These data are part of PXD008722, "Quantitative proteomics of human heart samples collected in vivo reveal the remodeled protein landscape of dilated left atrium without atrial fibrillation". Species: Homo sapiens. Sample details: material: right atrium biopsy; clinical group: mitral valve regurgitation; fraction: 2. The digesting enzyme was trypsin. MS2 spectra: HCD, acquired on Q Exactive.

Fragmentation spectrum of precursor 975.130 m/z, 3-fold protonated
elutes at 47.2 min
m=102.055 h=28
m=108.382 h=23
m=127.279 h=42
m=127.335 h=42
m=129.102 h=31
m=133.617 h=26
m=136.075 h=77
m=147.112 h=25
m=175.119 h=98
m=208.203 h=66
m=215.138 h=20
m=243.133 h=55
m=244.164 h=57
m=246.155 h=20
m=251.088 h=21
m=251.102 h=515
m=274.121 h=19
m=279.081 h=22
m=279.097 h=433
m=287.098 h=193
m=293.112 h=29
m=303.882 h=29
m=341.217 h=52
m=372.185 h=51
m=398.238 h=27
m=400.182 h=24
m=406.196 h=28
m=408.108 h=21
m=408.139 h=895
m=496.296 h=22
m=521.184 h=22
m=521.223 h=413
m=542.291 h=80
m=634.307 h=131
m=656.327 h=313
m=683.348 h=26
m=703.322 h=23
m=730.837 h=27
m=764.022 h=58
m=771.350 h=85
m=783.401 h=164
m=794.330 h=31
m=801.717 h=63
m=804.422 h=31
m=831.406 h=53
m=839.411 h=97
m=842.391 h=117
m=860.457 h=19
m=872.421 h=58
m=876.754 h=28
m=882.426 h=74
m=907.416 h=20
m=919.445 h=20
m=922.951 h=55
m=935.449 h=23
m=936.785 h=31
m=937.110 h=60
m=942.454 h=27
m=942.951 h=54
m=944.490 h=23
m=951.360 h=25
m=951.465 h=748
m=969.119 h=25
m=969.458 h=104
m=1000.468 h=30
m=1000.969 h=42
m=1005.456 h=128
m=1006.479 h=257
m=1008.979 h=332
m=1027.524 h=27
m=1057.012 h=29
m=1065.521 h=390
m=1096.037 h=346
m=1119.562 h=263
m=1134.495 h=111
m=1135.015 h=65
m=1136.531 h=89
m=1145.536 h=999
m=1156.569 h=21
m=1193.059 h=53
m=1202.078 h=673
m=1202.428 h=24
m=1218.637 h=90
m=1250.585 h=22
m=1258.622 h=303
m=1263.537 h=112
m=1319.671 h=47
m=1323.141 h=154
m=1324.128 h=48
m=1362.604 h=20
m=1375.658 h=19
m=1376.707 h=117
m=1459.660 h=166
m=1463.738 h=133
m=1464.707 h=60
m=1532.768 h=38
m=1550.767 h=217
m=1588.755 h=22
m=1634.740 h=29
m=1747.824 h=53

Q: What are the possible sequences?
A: DYELLC[+57.0215]LDGTRKPVEEYAN[+0.9840]C[+57.0215]HLAR (0.99)

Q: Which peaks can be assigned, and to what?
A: y1 175.12 | y2 246.16 | y4 496.30 | y5 656.33 | y6 771.35 | y7 842.39 | y8 1005.46 | y9 1134.50 | y10 1263.54 | y11 1362.60 | y12 1459.66 | y15²⁺ 922.95 | y16²⁺ 951.47 | y17²⁺ 1008.98 | y18²⁺ 1065.52 | y19²⁺ 1145.54 | y20²⁺ 1202.08 | y21²⁺ 1258.62 | y21³⁺ 839.41 | y22²⁺ 1323.14 | y22³⁺ 882.43 | y23³⁺ 936.79 | b2 279.10 | b3 408.14 | b4 521.22 | b5 634.31 | b6 794.33 | b7 907.42 | b12 1464.71 | y16-H2O²⁺ 942.45 | y16-NH3²⁺ 942.95 | y17-NH3²⁺ 1000.47 | y18-NH3²⁺ 1057.01 | y19-H2O²⁺ 1136.53 | a2 251.10 | p-H2O³⁺ 969.12 | p-NH3³⁺ 969.46 | internal EL-CO 215.14 | internal EL 243.13 | internal LC[+57.0215] 274.12 | internal YE 293.11 | internal YEL 406.20 | Imm-E 102.06 | Imm-Y 136.08 | y17-NH3²⁺ iso1 1000.97